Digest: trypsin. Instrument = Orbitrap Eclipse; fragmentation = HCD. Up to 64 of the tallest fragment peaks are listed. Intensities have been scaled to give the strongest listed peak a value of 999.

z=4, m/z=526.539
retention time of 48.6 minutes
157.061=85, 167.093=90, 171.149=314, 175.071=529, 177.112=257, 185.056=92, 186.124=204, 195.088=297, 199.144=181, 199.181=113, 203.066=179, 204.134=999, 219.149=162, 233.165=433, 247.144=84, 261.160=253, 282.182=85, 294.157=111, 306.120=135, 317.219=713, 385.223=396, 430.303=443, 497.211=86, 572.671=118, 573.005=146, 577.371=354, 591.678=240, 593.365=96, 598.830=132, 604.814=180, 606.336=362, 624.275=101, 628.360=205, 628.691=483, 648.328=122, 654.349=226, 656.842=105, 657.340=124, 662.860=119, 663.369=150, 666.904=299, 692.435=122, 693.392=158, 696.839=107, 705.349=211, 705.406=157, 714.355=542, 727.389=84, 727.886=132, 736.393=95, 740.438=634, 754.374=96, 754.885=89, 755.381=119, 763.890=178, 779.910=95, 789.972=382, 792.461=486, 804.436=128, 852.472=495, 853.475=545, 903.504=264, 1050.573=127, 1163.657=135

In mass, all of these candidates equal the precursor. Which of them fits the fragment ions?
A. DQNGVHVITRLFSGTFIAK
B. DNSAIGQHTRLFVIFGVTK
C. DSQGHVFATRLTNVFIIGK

Result: C, DSQGHVFATRLTNVFIIGK. Matched b and y fragment ions: 1 for A, 2 for B and 15 for C.

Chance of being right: 0.99
Peak annotations: 204.134 is y_2 +GK, 317.219 is y_3 +I, 430.303 is y_4 +I, 577.371 is y_5 +F, 666.904 is y_12 2+, 740.438 is y_13 2+ +F, 789.972 is y_14 2+ +V, 572.671 is y_15 3+ +H, 591.678 is y_16 3+ +G, 663.369 is y_18 3+ +SQ, 203.066 is b_2 +DS, 624.275 is b_6, 657.340 is b_12 2+, 714.355 is b_13 2+ +N, 763.890 is b_14 2+ +V, 186.124 is y_2-H2O, 185.056 is b_2-H2O, 648.328 is b_12-H2O 2+, 705.349 is b_13-H2O 2+, 754.885 is b_14-H2O 2+, 755.381 is b_14-NH3 2+, 175.071 is a_2, 167.093 is GH-CO internal, 195.088 is GH internal, 219.149 is VF-CO internal, 233.165 is FI-CO internal, 247.144 is VF internal, 261.160 is FI internal, 294.157 is GHV internal, 573.005 is y_15 3+ M+1